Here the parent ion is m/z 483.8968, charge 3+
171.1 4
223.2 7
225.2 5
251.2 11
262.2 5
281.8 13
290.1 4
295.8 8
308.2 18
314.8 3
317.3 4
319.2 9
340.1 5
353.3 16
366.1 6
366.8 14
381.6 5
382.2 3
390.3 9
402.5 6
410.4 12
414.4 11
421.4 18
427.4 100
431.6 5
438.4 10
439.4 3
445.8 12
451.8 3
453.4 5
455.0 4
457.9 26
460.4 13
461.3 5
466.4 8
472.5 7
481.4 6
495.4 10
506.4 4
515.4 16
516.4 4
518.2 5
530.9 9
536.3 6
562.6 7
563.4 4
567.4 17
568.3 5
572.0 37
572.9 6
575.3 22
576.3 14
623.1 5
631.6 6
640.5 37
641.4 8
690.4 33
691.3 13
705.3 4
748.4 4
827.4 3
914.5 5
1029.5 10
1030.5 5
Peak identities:
- 262.2: y2+
- 319.2: y3+
- 390.3: y4+
- 518.2: y6+
- 575.3: y7+
- 690.4: y8+
- 827.4: y9+
- 414.4: y9++
- 1029.5: y11+
- 515.4: y11++
- 572.0: y12++
- 640.5: y13++
- 427.4: y13+++
- 460.4: y14+++
- 171.1: b2+
- 308.2: b3+
- 421.4: b4+
- 536.3: b5+
- 438.4: b8++
- 495.4: b10++
- 530.9: b11++
- 457.9: y10++ or b9-H2O++
- 691.3: y8+ isotope
- 1030.5: y11+ isotope
Top candidate: AVHLDSHN[+0.9840]GGAAGDK
Match confidence: confident, 98%
Could also be: none close
Elemental formula: C59H92N20O23; Precursor mass error: +2.9 ppm; Share of listed intensity explained: 61%; Backbone bonds with an ion: 13 of 14; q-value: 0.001; Observed mass: 1448.669 Da; Order not shown by the fragments: D14-K15

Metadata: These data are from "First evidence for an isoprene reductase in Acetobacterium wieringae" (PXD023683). Sample conditions: organism: enrichment culture (Acetobacterium wieringae and Comamonas sp.); material: cells; medium: H2/bicarbonate minimal medium; treatment: no isoprene; time: 10 days. Enzyme: trypsin. The fragmentation method was HCD, and the measurements were made on Orbitrap Fusion Lumos. Fragment m/z values are accurate only to about 0.5.